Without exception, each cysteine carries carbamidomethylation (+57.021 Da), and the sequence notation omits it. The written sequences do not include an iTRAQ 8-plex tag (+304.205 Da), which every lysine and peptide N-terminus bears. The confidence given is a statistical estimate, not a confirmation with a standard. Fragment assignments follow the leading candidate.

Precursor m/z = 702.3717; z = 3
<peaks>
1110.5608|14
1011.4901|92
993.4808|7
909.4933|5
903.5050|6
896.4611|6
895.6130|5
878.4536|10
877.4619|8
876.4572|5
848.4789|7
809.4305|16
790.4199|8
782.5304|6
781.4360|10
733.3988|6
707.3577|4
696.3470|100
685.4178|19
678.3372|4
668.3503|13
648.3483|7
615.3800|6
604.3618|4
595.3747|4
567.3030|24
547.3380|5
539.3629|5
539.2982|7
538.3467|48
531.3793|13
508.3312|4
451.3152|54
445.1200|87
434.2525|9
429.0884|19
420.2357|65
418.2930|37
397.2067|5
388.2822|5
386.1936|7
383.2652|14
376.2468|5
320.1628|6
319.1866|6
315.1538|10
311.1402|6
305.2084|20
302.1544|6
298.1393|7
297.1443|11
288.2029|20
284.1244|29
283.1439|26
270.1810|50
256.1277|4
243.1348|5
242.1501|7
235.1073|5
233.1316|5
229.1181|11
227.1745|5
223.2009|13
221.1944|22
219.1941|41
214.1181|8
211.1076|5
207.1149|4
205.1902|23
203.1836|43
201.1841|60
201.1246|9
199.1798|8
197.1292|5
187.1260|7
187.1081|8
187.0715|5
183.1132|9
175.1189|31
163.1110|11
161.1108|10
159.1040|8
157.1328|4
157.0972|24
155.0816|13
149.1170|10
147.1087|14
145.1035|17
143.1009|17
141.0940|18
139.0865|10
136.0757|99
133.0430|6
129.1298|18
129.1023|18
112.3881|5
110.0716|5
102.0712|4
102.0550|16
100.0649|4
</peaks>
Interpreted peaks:
  102.0550 immonium E
  136.0757 immonium Y
  305.2084 whole tag
  420.2357 b1
  451.3152 y1
  538.3467 y2
  567.3030 b2
  668.3503 a3
  678.3372 b3-H2O
  685.4178 y3
  696.3470 b3
  781.4360 a4
  809.4305 b4
  848.4789 y4
  878.4536 b5-H2O
  896.4611 b5
  993.4808 b6-H2O
  1011.4901 b6
  1110.5608 b7
Candidate peptides:
- DFELSDVFYFSK (confidence 99%)
Modifications: only the fixed ones
Elemental formula: C86[13C]14H145N19[15N]2O28
Theoretical neutral mass: 2104.0978 Da
Bonds covered: 11 of 11
Order taken from the database: none

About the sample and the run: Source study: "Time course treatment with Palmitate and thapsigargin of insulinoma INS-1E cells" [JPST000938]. The biological source of the sample is Rattus rattus. Recorded for this sample: material: INS-1E insulinoma cells; strain: INS-1E. The protease used was trypsin. Which instrument and fragmentation? LTQ Orbitrap Velos and HCD.